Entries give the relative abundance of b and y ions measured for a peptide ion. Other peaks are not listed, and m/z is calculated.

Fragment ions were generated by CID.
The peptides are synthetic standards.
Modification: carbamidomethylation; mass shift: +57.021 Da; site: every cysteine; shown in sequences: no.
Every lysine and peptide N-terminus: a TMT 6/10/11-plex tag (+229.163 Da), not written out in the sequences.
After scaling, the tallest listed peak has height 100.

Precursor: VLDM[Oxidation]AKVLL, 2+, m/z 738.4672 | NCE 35
m/z 329.239 intensidad 18 (b1)
m/z 442.323 intensidad 12 (b2)
m/z 460.296 intensidad 3 (y6 2+)
m/z 557.350 intensidad 100 (b3)
m/z 566.844 intensidad 32 (b6 2+)
m/z 574.352 intensidad 2 (y8 2+)
m/z 616.378 intensidad 67 (b7 2+)
m/z 672.920 intensidad 92 (b8 2+)
m/z 701.512 intensidad 7 (y4)
m/z 704.385 intensidad 4 (b4)
m/z 772.549 intensidad 7 (y5)
m/z 775.422 intensidad 3 (b5)
m/z 919.585 intensidad 50 (y6)
m/z 1034.612 intensidad 11 (y7)
m/z 1132.680 intensidad 1 (b6)
m/z 1147.696 intensidad 15 (y8)
m/z 1231.748 intensidad 1 (b7)

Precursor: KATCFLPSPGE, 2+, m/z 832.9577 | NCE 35
m/z 302.135 intensidad 26 (y3)
m/z 389.167 intensidad 2 (y4)
m/z 486.219 intensidad 20 (y5)
m/z 533.810 intensidad 22 (b5 2+)
m/z 587.428 intensidad 3 (b1)
m/z 590.352 intensidad 68 (b6 2+)
m/z 599.304 intensidad 4 (y6)
m/z 638.878 intensidad 9 (b7 2+)
m/z 658.465 intensidad 2 (b2)
m/z 682.394 intensidad 82 (b8 2+)
m/z 759.513 intensidad 15 (b3)
m/z 919.544 intensidad 2 (b4)
m/z 1066.612 intensidad 15 (b5)
m/z 1179.696 intensidad 100 (b6)
m/z 1363.781 intensidad 17 (b8)

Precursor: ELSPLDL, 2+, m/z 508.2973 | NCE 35
m/z 247.129 intensidad 24 (y2)
m/z 457.266 intensidad 47 (y4)
m/z 472.297 intensidad 6 (b2)
m/z 544.298 intensidad 3 (y5)
m/z 559.329 intensidad 100 (b3)
m/z 769.466 intensidad 53 (b5)
m/z 884.493 intensidad 61 (b6)